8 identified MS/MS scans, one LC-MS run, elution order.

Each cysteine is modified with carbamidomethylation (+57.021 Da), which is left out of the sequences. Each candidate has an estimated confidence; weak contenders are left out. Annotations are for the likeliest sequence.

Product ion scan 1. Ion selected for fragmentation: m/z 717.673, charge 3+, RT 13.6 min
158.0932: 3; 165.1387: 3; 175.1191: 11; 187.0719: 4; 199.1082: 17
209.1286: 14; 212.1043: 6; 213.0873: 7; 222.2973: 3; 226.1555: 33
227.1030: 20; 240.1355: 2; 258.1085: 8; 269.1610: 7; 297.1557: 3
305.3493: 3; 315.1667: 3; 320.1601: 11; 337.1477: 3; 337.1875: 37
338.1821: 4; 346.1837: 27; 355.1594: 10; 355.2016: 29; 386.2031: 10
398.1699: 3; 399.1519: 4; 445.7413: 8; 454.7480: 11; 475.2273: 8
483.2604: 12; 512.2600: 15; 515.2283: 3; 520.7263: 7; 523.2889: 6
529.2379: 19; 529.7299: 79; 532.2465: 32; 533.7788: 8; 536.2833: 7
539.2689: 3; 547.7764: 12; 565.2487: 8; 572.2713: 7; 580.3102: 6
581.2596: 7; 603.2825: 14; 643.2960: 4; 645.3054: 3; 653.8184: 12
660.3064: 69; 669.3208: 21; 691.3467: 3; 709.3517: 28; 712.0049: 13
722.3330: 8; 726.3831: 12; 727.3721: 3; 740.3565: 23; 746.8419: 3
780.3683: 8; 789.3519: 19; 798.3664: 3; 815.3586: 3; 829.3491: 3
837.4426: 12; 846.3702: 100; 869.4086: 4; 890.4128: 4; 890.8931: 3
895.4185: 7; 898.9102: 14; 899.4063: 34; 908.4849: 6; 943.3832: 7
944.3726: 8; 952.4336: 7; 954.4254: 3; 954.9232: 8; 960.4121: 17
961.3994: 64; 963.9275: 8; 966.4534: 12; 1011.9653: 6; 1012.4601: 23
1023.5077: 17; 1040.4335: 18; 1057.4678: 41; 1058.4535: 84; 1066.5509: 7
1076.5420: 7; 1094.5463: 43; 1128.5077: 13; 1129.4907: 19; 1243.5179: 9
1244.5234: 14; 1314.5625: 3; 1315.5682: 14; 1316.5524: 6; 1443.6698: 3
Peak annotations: 846.3702 y9 | 660.3064 y7 | 1094.5463 b11 | 1057.4678 y11 | 337.1875 b3-H2O | 226.1555 b2 | 532.2465 y5 | 355.2016 b3 | 709.3517 b7 | 346.1837 y3 | 227.1030 internal PE | 529.2379 y11²⁺ | 789.3519 y8 | 1040.4335 y11-NH3 | 960.4121 y10 | 1023.5077 b10 | 199.1082 internal PE-CO | 512.2600 b10²⁺ | 898.9102 y19²⁺ | 209.1286 b2-NH3 | 603.2825 y6 | 1128.5077 y12 | 712.0049 parent-NH3³⁺ | 483.2604 internal PAGEK | 547.7764 b11²⁺ | 837.4426 b8 | 454.7480 b9²⁺ | 175.1191 y1 | 386.2031 internal AGEK | 355.1594 internal EPAG | 1243.5179 y13 | 445.7413 b9-H2O²⁺ | 954.9232 y20-NH3²⁺ | 258.1085 internal AGE | 475.2273 y4 | 943.3832 y10-NH3 | 1066.5509 a11 | 520.7263 y11-NH3²⁺ | 581.2596 internal PEPAGE | 1076.5420 b11-H2O | 523.2889 b5 | 908.4849 b9 | 1011.9653 y21²⁺ | 580.3102 b6 | 212.1043 internal PN | 187.0719 internal GE | 158.0932 y1-NH3 | 691.3467 b7-H2O | 954.4254 y20-H2O²⁺ | 829.3491 y9-NH3 | 515.2283 y5-NH3 | 297.1557 internal GEK-H2O | 1314.5625 y14 | 398.1699 internal DAPN | 315.1667 internal GEK | 539.2689 b11-NH3²⁺
Call: KPEPAGEKADAPNGEGAGEGNR
How sure: 0.99
Share of listed intensity explained: 60%
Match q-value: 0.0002
Protein match: RRM domain-containing protein (BJF96_g2511, A0A2J8FCL4)
Protein's organism: Verticillium dahliae
Observed mass: 2149.997 Da

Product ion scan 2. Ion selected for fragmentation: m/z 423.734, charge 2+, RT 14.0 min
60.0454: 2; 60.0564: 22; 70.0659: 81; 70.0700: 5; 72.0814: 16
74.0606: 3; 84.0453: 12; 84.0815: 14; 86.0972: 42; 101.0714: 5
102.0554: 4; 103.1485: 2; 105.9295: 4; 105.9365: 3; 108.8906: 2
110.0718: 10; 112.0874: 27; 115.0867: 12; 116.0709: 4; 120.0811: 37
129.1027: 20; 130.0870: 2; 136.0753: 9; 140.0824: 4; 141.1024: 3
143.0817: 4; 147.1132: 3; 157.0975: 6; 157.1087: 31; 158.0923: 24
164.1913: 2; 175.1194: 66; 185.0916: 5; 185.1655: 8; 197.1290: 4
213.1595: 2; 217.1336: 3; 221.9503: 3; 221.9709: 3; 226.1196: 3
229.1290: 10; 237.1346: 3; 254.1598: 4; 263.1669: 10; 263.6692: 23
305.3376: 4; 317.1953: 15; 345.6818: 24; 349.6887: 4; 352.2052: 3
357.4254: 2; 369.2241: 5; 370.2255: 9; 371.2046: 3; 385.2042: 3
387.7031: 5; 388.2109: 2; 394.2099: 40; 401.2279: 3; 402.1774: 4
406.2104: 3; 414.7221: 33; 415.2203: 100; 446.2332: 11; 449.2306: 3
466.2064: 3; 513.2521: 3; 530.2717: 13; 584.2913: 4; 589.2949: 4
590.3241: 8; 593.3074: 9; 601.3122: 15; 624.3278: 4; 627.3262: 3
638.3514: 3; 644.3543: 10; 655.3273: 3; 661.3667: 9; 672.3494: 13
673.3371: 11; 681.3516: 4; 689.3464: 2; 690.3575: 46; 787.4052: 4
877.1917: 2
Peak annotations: 415.2203 parent-NH3²⁺ | 70.0659 imm(P) | 175.1194 y1 | 690.3575 y6 | 120.0811 imm(F) | 414.7221 parent-H2O²⁺ | 157.1087 y1-H2O | 112.0874 imm(R-NH3) | 345.6818 y6²⁺ | 158.0923 y1-NH3 | 317.1953 y3 | 601.3122 b5 | 530.2717 b4 | 672.3494 b6 | 84.0453 imm(E-H2O) | 115.0867 internal AA-CO | 673.3371 y6-NH3 | 446.2332 y4 | 644.3543 a6 | 229.1290 y2-NH3 | 593.3074 y5 | 102.0554 imm(E) | 143.0817 internal AA | 584.2913 b5-NH3 | 254.1598 b2 | 513.2521 b4-NH3 | 237.1346 b2-NH3 | 401.2279 b3 | 655.3273 b6-NH3
Call: RPFEAAR
How sure: 0.99
Share of listed intensity explained: 62%
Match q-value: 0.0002
Protein match: Uncharacterized protein (BJF96_g8704, A0A2J8BT39)
Protein's organism: Verticillium dahliae
Observed mass: 845.453 Da

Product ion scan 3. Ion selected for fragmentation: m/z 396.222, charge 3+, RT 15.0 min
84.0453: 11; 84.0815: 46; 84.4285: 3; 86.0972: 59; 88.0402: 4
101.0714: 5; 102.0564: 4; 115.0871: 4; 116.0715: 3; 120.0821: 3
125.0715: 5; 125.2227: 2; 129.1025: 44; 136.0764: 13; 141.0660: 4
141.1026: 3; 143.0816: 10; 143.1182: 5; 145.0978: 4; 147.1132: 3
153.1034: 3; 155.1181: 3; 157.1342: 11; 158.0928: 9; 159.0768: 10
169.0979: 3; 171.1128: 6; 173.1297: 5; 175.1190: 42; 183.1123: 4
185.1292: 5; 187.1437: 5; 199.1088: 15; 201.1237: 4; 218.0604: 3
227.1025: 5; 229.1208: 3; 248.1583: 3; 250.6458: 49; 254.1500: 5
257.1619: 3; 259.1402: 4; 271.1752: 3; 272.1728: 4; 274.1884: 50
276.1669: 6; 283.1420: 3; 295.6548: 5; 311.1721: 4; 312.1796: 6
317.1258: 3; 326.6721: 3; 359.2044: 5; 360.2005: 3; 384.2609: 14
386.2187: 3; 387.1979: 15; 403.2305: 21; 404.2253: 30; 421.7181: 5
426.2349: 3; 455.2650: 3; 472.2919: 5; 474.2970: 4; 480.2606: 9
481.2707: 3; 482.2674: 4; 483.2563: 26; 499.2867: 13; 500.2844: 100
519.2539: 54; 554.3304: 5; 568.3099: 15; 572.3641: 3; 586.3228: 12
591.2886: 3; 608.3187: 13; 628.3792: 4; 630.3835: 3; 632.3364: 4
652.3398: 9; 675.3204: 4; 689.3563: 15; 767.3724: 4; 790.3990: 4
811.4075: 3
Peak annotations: 500.2844 y4 | 86.0972 imm(L/I) | 274.1884 y2 | 250.6458 y4²⁺ | 84.0815 imm(K-NH3) | 175.1190 y1 | 483.2563 y4-NH3 | 403.2305 y3 | 568.3099 b6-H2O | 199.1088 internal TP | 384.2609 b4 | 499.2867 b5 | 586.3228 b6 | 84.0453 imm(E-H2O) | 157.1342 internal AL-CO | 143.0816 internal AA | 158.0928 y1-NH3 | 171.1128 internal TP-CO | 227.1025 internal PE | 185.1292 internal AL | 254.1500 b3-NH3 | 115.0871 internal AA-CO | 482.2674 b5-NH3 | 201.1237 internal LD-CO | 88.0402 imm(D) | 102.0564 imm(E) | 183.1123 b2-NH3 | 271.1752 b3 | 257.1619 y2-NH3 | 481.2707 b5-H2O | 229.1208 internal LD
Call: KAALDSTPEVR
How sure: 0.99
Share of listed intensity explained: 60%
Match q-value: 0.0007
Protein match: Hyaluronan/mRNA-binding protein domain-containing protein (BJF96_g4464, A0A2J8E6J3)
Protein's organism: Verticillium dahliae
Observed mass: 1185.644 Da

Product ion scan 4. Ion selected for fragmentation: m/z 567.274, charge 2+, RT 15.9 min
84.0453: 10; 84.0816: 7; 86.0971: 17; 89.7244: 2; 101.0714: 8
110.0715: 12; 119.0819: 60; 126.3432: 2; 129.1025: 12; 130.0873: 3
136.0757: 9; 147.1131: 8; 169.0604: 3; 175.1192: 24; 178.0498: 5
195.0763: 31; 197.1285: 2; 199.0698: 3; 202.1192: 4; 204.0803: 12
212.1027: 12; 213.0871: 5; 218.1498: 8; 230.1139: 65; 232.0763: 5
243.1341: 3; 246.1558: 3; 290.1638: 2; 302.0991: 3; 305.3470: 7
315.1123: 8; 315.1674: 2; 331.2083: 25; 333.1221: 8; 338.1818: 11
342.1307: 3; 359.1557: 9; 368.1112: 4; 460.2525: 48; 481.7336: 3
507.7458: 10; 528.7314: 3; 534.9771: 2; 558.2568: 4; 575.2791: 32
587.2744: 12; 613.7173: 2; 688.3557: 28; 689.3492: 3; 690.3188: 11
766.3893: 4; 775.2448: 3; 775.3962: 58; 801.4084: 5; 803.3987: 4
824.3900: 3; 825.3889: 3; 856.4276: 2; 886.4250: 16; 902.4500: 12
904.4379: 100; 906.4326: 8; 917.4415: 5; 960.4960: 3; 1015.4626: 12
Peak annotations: 904.4379 y8 | 230.1139 b2 | 775.3962 y7 | 460.2525 y4 | 575.2791 y5 | 331.2083 y3 | 175.1192 y1 | 86.0971 imm(L/I) | 886.4250 y8-H2O | 212.1027 b2-H2O | 1015.4626 y9-NH3 | 507.7458 y9-H2O²⁺ | 84.0453 imm(E-H2O) | 359.1557 b3 | 101.0714 imm(Q) | 213.0871 b2-NH3 | 202.1192 a2 | 558.2568 y5-NH3 | 342.1307 b3-NH3 | 302.0991 internal DEG
Call: TQESLDEGVR
How sure: 0.99
Share of listed intensity explained: 57%
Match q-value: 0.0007
Protein match: Succinate dehydrogenase [ubiquinone] flavoprotein subunit, mitochondrial (BJF96_g2083, A0A2J8F223)
Protein's organism: Verticillium dahliae
Observed mass: 1132.533 Da

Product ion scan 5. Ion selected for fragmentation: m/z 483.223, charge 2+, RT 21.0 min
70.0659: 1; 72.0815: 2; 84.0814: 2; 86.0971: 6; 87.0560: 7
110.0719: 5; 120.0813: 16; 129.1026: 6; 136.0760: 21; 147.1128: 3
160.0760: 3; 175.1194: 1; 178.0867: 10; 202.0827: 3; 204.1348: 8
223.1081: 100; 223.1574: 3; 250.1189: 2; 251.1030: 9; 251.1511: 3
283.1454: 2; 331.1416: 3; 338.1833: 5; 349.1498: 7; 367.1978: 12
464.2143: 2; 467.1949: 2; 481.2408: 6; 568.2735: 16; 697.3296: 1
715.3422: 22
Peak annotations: 223.1081 a2 | 715.3422 y6 | 136.0760 imm(Y) | 568.2735 y5 | 120.0813 imm(F) | 367.1978 y3 | 251.1030 b2 | 204.1348 y2 | 349.1498 internal FSN | 87.0560 imm(N) | 129.1026 y1-H2O | 481.2408 y4 | 147.1128 y1 | 202.0827 internal SN | 331.1416 internal FSN-H2O | 84.0814 imm(K-NH3) | 464.2143 y4-NH3 | 467.1949 b4-H2O | 697.3296 y6-H2O
Call: SYFSNYGK
How sure: 0.99
Share of listed intensity explained: 85%
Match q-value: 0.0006
Protein match: Cerevisin (BJF96_g5295, L7W2D0)
Protein's organism: Verticillium dahliae
Observed mass: 964.431 Da

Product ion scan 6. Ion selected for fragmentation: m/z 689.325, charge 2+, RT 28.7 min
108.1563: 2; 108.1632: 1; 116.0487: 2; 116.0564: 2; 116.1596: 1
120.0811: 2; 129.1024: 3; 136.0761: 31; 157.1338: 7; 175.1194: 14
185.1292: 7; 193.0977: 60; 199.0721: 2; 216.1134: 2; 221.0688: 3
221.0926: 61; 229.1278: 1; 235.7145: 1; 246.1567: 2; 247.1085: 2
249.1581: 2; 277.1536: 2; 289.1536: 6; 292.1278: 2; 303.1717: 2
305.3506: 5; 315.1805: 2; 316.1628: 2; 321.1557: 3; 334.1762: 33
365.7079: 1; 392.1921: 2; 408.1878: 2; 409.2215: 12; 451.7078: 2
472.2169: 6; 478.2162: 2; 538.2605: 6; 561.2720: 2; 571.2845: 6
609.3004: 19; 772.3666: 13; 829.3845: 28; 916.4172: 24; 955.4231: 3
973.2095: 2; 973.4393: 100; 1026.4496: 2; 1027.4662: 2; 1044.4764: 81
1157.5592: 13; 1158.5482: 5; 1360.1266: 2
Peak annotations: 973.4393 y9 | 1044.4764 y10 | 221.0926 b2 | 193.0977 a2 | 334.1762 b3 | 136.0761 imm(Y) | 829.3845 y7 | 916.4172 y8 | 609.3004 y5 | 175.1194 y1 | 772.3666 y6 | 1157.5592 y11 | 409.2215 y3 | 157.1338 internal LA-CO | 185.1292 internal LA | 538.2605 y4 | 955.4231 y9-H2O | 392.1921 y3-NH3 | 246.1567 y2 | 292.1278 internal GYA | 249.1581 internal YL-CO | 316.1628 b3-H2O | 478.2162 y9-H2O²⁺ | 277.1536 internal YL | 229.1278 y2-NH3
Call: GYLAGSGYAEYAR
How sure: 0.99
Share of listed intensity explained: 88%
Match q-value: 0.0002
Protein match: Phosphoribosylaminoimidazole-succinocarboxamide synthase (BJF96_g3707, A0A2J8C7T3)
Protein's organism: Verticillium dahliae
Observed mass: 1376.635 Da

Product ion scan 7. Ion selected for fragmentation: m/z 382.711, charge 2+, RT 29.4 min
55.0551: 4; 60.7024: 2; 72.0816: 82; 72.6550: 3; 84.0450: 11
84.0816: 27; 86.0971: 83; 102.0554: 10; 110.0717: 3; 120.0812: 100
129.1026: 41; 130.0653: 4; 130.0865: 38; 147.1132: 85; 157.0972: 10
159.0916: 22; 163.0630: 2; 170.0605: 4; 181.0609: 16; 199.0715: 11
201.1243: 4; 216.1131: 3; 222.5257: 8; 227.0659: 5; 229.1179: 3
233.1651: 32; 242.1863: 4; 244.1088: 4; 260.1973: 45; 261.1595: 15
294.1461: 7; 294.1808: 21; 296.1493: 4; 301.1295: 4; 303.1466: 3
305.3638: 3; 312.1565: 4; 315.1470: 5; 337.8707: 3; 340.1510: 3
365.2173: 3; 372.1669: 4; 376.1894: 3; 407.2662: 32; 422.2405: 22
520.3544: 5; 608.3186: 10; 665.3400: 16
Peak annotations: 120.0812 imm(F) | 147.1132 y1 | 72.0816 imm(V) | 129.1026 a2 | 130.0865 y1-NH3 | 84.0816 imm(K-NH3) | 159.0916 imm(W) | 422.2405 y4 | 294.1808 y2 | 665.3400 y6 | 157.0972 b2 | 608.3186 y5 | 315.1470 internal WGA | 301.1295 internal GWG | 296.1493 y5-NH3²⁺ | 372.1669 internal GWGA | 244.1088 internal GW | 365.2173 y3 | 216.1131 internal GW-CO
Call: VGWGAFK
How sure: 0.90
Share of listed intensity explained: 60%
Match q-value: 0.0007
Observed mass: 763.407 Da

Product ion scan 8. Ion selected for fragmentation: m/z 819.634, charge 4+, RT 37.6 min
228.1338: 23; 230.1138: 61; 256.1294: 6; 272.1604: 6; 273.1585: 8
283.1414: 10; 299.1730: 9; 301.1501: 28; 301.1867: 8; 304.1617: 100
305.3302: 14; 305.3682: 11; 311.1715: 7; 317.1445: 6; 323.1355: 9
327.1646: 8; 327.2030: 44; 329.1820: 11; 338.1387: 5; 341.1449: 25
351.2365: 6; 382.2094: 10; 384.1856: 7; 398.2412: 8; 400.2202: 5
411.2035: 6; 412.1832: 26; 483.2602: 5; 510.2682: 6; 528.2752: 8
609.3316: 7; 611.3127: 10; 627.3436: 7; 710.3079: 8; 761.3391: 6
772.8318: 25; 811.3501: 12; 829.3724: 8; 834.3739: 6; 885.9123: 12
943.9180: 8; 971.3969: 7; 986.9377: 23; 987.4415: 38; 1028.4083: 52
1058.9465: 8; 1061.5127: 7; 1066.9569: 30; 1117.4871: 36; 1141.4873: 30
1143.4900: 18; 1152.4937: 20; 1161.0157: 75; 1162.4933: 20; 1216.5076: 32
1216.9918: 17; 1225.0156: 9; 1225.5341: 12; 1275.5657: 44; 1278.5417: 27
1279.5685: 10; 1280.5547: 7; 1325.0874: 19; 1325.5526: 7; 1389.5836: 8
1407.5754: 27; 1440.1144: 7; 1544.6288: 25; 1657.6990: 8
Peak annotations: 304.1617 y2 | 1161.0157 y20²⁺ | 230.1138 internal TQ | 1028.4083 y9 | 1275.5657 y22²⁺ | 327.2030 b3 | 987.4415 y17²⁺ M+1 | 1117.4871 y19²⁺ | 1216.5076 y21-NH3²⁺ | 1141.4873 y10 | 1066.9569 y18²⁺ | 301.1501 internal QAT | 1278.5417 y11 | 1407.5754 y12 | 772.8318 y13²⁺ | 1544.6288 y13 | 228.1338 internal VQ | 986.9377 y17²⁺ | 1152.4937 y20-NH3²⁺ | 1325.0874 y23²⁺ | 885.9123 y15²⁺ | 329.1820 internal VTQ | 283.1414 internal QAT-H2O | 299.1730 internal VQA | 1225.0156 y21²⁺ | 829.3724 y14²⁺ | 398.2412 b4 | 710.3079 y6 | 1389.5836 y12-H2O | 971.3969 y8 | 627.3436 b7 | 311.1715 internal VTQ-H2O | 609.3316 b7-H2O | 272.1604 internal AVT | 317.1445 internal TQS | 400.2202 internal VQAT
Call: VVQATGAVTQSTCSDILHEHLGTCGSFDER
How sure: 0.98
Share of listed intensity explained: 73%
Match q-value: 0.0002
Protein match: T-complex protein 1 subunit eta (BJF96_g4969, A0A2J8DBN1)
Protein's organism: Verticillium dahliae
Observed mass: 3274.507 Da

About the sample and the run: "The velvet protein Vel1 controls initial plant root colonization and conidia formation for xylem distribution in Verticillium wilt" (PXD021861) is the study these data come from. Organism(s): Verticillium dahliae JR2. The sample: strain: JR2; material: vegetative mycelium; medium: potato dextrose medium; time: 72 h growth; extract: GFP-Trap affinity pull-down eluate. Digestion protease: trypsin. Mass spectrometer: Q Exactive HF. Fragmentation method: HCD.